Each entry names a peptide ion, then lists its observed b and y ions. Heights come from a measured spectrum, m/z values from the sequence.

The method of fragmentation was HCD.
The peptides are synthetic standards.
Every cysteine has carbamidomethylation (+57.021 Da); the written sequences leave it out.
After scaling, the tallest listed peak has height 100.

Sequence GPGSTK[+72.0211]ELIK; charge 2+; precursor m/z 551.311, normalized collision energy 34
  147.11; 47 y(1)
  155.08; 42 b(2)
  212.10; 19 b(3)
  260.20; 15 y(2)
  299.14; 7 b(4)
  373.28; 9 y(3)
  402.25; 5 y(6)^2
  502.32; 13 y(4)
  522.80; 46 y(9)^2
  702.44; 18 y(5)
  729.34; 4 b(7)
  803.49; 32 y(6)
  842.43; 7 b(8)
  890.52; 26 y(7)
  947.54; 100 y(8)
  955.51; 2 b(9)

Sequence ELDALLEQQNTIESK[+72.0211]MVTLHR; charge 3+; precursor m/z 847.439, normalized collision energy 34
  175.12; 87 y(1)
  243.13; 39 b(2)
  312.18; 42 y(2)
  358.16; 27 b(3)
  425.26; 14 y(3)
  429.20; 40 b(4)
  526.31; 56 y(4)
  542.28; 20 b(5)
  625.38; 25 y(5)
  756.42; 33 y(6)
  814.92; 14 y(13)^2
  943.48; 19 y(15)^2
  956.53; 21 y(7)
  1000.02; 14 y(16)^2
  1043.57; 65 y(8)
  1056.56; 13 y(17)^2
  1172.61; 100 y(9)
  1285.69; 37 y(10)
  1386.74; 30 y(11)
  1500.78; 33 y(12)
  1628.84; 10 y(13)

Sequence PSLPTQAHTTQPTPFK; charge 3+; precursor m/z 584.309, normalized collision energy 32
  147.11; 57 y(1)
  185.09; 86 b(2)
  294.18; 12 y(2)
  298.18; 38 b(3)
  391.23; 44 y(3)
  395.23; 1 b(4)
  416.72; 1 b(8)^2
  460.25; 4 y(8)^2
  467.24; 20 b(9)^2
  492.28; 9 y(4)
  496.28; 2 b(5)
  517.77; 13 b(10)^2
  528.78; 1 y(9)^2
  564.30; 6 y(10)^2
  581.80; 3 b(11)^2
  589.33; 19 y(5)
  628.33; 2 y(11)^2
  678.85; 7 y(12)^2
  727.38; 100 y(13)^2
  729.37; 10 b(14)^2
  783.92; 15 y(14)^2
  818.44; 20 y(7)
  827.43; 22 y(15)^2
  832.43; 3 b(8)
  919.49; 18 y(8)
  1034.53; 10 b(10)
  1056.55; 20 y(9)
  1127.58; 3 y(10)
  1255.64; 1 y(11)
  1356.69; 1 y(12)
  1453.74; 1 y(13)

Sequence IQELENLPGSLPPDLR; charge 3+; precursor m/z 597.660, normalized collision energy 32
  175.12; 8 y(1)
  242.15; 1 b(2)
  250.65; 1 y(4)^2
  288.20; 9 y(2)
  299.17; 3 y(5)^2
  371.19; 11 b(3)
  399.23; 2 y(7)^2
  403.23; 2 y(3)
  476.27; 1 y(9)^2
  500.28; 3 y(4)
  589.83; 1 y(11)^2
  597.34; 100 y(5)
  613.32; 1 b(5)
  654.35; 1 y(12)^2
  710.42; 1 y(6)
  727.36; 2 b(6)
  797.45; 1 y(7)
  839.44; 1 y(15)^2
  840.45; 3 b(7)
  854.47; 1 y(8)
  951.53; 7 y(9)
  1064.61; 1 y(10)

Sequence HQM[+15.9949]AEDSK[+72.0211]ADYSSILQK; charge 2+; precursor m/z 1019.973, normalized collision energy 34
  147.11; 31 y(1)
  266.12; 100 b(2)
  275.17; 63 y(2)
  388.26; 61 y(3)
  413.16; 34 b(3)
  484.20; 38 b(4)
  501.34; 27 y(4)
  588.37; 26 y(5)
  601.24; 48 b(10)^2
  682.77; 28 b(11)^2
  728.27; 44 b(6)
  1015.41; 44 b(8)
  1024.53; 29 y(9)
  1201.48; 64 b(10)